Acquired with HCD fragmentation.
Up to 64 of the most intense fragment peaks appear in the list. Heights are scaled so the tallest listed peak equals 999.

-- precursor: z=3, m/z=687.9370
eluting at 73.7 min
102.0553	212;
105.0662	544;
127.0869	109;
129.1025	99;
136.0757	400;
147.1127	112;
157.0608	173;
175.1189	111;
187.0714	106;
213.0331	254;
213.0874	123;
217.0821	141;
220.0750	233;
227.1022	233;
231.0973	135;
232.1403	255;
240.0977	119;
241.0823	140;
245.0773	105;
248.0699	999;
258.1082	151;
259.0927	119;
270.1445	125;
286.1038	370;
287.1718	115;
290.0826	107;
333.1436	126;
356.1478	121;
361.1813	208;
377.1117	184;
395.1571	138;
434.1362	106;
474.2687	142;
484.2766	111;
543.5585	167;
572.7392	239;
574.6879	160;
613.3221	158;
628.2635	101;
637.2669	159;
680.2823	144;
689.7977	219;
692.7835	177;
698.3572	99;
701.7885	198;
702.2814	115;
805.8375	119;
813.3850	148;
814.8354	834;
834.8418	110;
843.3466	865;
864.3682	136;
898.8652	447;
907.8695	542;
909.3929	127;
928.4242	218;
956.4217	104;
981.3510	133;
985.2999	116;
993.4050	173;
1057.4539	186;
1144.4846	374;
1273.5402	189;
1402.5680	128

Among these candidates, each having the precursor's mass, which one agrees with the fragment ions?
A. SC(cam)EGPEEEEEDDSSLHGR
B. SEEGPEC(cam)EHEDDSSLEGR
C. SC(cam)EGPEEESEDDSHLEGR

C
Totals of matched b and y ions: 14 for A, 9 for B and 17 for C.

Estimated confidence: high, 99%
Assignments: 102.0553 immonium E, 175.1189 y1, 187.0714 int(EG), 217.0821 int(ES), 220.0750 a2, 227.1022 int(PE), 231.0973 int(EE-CO), 232.1403 y2, 241.0823 int(EE-H2O), 245.0773 int(ED), 248.0699 b2, 259.0927 int(EE), 290.0826 int(C(cam)E), 356.1478 int(PEE), 361.1813 y3, 377.1117 b3, 434.1362 b4, 474.2687 y4, 628.2635 y11-H2O++, 637.2669 y11++, 692.7835 y12-H2O++, 698.3572 y6, 701.7885 y12++, 805.8375 y14-H2O++, 813.3850 y7, 814.8354 y14++, 834.8418 y15-NH3++, 843.3466 y15++, 898.8652 y16-H2O++, 907.8695 y16++, 1057.4539 y9, 1144.4846 y10, 1402.5680 y12